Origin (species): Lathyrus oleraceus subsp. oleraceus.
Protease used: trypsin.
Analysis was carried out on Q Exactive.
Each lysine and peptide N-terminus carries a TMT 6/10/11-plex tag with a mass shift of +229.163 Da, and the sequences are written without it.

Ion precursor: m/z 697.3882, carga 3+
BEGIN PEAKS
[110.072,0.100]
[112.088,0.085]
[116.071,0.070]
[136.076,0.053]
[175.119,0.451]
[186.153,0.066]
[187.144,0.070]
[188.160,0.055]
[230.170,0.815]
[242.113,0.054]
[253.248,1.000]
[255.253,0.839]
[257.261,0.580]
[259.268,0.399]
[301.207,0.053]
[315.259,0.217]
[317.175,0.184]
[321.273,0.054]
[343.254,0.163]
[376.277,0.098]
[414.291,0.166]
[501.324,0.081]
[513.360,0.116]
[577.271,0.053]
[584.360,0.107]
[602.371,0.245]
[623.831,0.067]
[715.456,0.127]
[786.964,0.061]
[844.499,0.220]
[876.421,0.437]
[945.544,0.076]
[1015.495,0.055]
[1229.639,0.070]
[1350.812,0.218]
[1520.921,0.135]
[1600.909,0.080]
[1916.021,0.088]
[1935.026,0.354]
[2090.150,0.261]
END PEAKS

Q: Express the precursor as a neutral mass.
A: Take the m/z, subtract 1.00728, multiply what remains by 3, and you get 2089.143 Da.

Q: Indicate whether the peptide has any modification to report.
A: No modification to report.

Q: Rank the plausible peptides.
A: IASTLETLRPTTSWER [0.99]

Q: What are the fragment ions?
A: immonium R-NH3 = 112.088 | y1 = 175.119 | whole tag = 230.170 | a1 = 315.259 | b1 = 343.254 | b2 = 414.291 | b3 = 501.324 | y4 = 577.271 | b4-H2O = 584.360 | b4 = 602.371 | y10++ = 623.831 | b5 = 715.456 | b6 = 844.499 | y7 = 876.421 | b7 = 945.544 | y8-NH3 = 1015.495 | b13 = 1600.909 | b15 = 1916.021 | precursor = 2090.150

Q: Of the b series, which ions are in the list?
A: b1, b2, b3, b4, b5, b6, b7, b13 and b15.

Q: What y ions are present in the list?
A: y1, y4, y7 and y10.